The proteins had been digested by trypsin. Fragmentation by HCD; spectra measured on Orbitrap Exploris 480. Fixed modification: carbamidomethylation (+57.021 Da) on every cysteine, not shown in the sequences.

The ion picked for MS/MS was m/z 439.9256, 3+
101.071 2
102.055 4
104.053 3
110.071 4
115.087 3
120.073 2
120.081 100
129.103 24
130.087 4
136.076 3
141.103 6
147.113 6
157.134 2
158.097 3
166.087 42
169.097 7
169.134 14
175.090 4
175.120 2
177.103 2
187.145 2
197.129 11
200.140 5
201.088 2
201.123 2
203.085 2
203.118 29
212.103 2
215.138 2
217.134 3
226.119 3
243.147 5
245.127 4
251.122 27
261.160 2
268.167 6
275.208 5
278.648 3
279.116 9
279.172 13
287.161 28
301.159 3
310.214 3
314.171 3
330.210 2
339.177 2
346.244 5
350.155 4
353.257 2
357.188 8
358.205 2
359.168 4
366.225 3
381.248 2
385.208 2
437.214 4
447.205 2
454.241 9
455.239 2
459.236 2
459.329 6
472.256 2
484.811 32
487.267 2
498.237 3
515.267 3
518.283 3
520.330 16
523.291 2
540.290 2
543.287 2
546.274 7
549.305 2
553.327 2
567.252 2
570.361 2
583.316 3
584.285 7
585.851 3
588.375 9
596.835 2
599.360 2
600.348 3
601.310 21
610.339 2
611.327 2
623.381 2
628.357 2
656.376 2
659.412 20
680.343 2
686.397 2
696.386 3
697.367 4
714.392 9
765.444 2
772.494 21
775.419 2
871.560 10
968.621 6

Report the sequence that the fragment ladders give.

The precursor sits at m/z 439.9256 with charge 3+, so the neutral mass is 1316.755 Da.

Series: y; read from: C-terminus; start: water plus a proton (19.018):
y1 147.113: +128.095 = K
y2 275.208: +128.095 = K
y3 346.244: +71.036 = A
y4 459.329: +113.085 = L/I
y5 588.375: +129.046 = E
y6 659.412: +71.037 = A
y7 772.494: +113.082 = L/I
y8 871.560: +99.066 = V
y9 968.621: +97.061 = P
Beyond the last y ion, up to the whole peptide (MH+): 349.14 = possibly W + Y

b series from the N-terminal end, starting value H+ (1.007):
b2 279.116: +278.109 = possibly D + Y, or F + M
b3 350.155: +71.039 = A
b4 447.205: +97.050 = P
b5 546.274: +99.069 = V

Reading, N- to C-terminus: [gap 278.109]APVLAELAKK (unresolved stretches are given as masses). Read L as L or I.

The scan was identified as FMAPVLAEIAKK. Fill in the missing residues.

The gap of 278.109 is FM, calculated 278.109.
Calculated mass 1316.753 Da; observed 1316.755 Da.

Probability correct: 99%
Explained peaks:
ion	m/z
y1+	147.113
y2+	275.208
y3+	346.244
y4+	459.329
y5+	588.375
y6+	659.412
y6++	330.210
y7+	772.494
y8+	871.560
y9+	968.621
y9++	484.811
y10++	520.330
y11++	585.851
b2+	279.116
b3+	350.155
b4+	447.205
b5+	546.274
y1-H2O+	129.103
y1-NH3+	130.087
y5-H2O+	570.361
a2+	251.122
a5+	518.283
internal AP-CO	141.103
internal AP	169.097
internal PV-CO	169.134
internal MA-CO	175.090
internal PV	197.129
internal AK	200.140
internal AE	201.088
internal MA	203.085
internal APV	268.167
internal PVL	310.214
internal LAE	314.171
internal APVL	381.248
internal AEIA	385.208
internal PVLAEI	623.381
Imm-E	102.055
Imm-M	104.053
Imm-F	120.081